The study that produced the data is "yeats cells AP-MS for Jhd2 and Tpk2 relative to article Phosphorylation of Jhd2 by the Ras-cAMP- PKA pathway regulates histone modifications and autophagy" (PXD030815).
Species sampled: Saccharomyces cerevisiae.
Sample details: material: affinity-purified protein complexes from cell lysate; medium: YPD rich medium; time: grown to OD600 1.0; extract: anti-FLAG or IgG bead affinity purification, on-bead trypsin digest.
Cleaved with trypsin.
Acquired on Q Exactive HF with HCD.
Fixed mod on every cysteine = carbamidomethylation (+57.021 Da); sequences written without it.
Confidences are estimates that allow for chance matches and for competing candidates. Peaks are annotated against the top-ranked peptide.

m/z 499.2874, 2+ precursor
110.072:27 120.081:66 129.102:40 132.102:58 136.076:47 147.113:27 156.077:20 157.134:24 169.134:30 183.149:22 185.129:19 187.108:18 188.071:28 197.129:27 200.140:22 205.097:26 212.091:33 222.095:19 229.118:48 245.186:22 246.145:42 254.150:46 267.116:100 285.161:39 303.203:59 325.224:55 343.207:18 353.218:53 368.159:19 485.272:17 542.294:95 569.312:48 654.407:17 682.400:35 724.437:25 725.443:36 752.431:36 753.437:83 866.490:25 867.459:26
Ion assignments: 542.294 is b6+, 132.102 is y1+, 229.118 is y2-NH3+, 246.145 is y2+, 752.431 is b8+, 724.437 is a8+, 485.272 is b5+
Rank 1: KEGGLGPINI - 90%
PTMs: none
Formula: C44H76N12O14
Calculated monoisotopic mass: 996.5604 Da
Intensity explained: 21%
Bonds covered: 4 of 9
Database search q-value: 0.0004
Species: Saccharomyces cerevisiae
Precursor neutral mass: 996.560 Da